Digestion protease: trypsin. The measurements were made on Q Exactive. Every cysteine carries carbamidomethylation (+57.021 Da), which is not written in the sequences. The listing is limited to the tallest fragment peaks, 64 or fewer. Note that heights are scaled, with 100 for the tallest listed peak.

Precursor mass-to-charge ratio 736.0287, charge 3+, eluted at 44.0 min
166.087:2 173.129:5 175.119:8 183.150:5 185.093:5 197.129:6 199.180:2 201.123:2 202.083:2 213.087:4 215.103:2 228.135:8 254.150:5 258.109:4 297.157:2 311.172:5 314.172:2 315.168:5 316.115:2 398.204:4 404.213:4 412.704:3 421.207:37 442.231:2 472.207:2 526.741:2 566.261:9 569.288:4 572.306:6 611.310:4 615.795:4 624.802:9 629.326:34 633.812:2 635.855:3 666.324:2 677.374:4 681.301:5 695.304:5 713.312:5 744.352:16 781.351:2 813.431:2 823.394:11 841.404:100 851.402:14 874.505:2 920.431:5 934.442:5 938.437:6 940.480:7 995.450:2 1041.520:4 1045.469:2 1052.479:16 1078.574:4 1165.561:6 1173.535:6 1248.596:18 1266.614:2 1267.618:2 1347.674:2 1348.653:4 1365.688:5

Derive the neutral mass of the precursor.
2205.064 Da, obtained as 3 × (m/z − 1.00728).

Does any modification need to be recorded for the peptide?
The answer is yes: deamidation on N17.

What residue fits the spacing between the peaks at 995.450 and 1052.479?
A residue mass of 57.021, that of glycine (G), matches the observed gap of 57.029.

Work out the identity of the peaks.
internal-LS-CO (173.129), internal-PN(+0.98)-CO (185.093), internal-VP (197.129), internal-LS (201.123), internal-SGG (202.083), internal-PN(+0.98) (213.087), internal-GGL (228.135), internal-QE (258.109), b4-H2O (297.157), b4 (315.168), y3 (404.213), y8++ (421.207), b12++ (526.741), b6 (566.261), y11-NH3++ (569.288), y5 (572.306), y6-H2O (611.310), b14-H2O++ (624.802), y6 (629.326), b14++ (633.812), b7 (681.301), y7 (744.352), y8-H2O (823.394), y8 (841.404), b9 (851.402), b10-H2O (920.431), b10 (938.437), y9 (940.480), b11 (995.450), y10 (1041.520), b12 (1052.479), b13 (1165.561), b14-H2O (1248.596), b14 (1266.614), b14 13C (1267.618), b15-H2O (1347.674), b15-NH3 (1348.653), b15 (1365.688)

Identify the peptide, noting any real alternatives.
GSAVNHDGLSGGLTVPN(+0.98)GPAQEK - very strong

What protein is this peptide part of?
Polyketide synthase (MXAN_4292, Q1D4F6), residues 294 to 316.

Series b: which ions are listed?
b4, b6, b7, b9, b10, b11, b12, b13, b14 and b15.